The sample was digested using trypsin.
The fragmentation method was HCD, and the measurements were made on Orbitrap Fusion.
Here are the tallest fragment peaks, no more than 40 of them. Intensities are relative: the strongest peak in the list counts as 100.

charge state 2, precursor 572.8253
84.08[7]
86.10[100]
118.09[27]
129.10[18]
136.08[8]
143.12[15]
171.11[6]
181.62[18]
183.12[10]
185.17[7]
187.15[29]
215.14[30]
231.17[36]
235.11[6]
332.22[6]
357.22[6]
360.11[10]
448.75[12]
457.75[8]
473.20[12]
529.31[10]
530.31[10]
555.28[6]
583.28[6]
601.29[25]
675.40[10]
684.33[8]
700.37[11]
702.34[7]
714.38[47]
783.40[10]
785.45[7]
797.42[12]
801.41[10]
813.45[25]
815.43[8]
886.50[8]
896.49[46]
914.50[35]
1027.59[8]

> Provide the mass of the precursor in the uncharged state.
Mass (neutral) 1143.636 Da, computed as (m/z − 1.00728) × 2.

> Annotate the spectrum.
imm(K-NH3) = 84.08; imm(L/I) = 86.10; y1 = 118.09; internal TL-CO = 187.15; internal TL = 215.14; y2 = 231.17; y3 = 332.22; b3 = 357.22; internal DED = 360.11; b8-H2O²⁺ = 448.75; b8²⁺ = 457.75; internal DEDI = 473.20; b5-H2O = 583.28; b5 = 601.29; b6 = 714.38; a7 = 785.45; b7 = 813.45; a8 = 886.50; b8-H2O = 896.49; b8 = 914.50; b9 = 1027.59

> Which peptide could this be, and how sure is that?
IKDEDIVTLV (confidence 99%)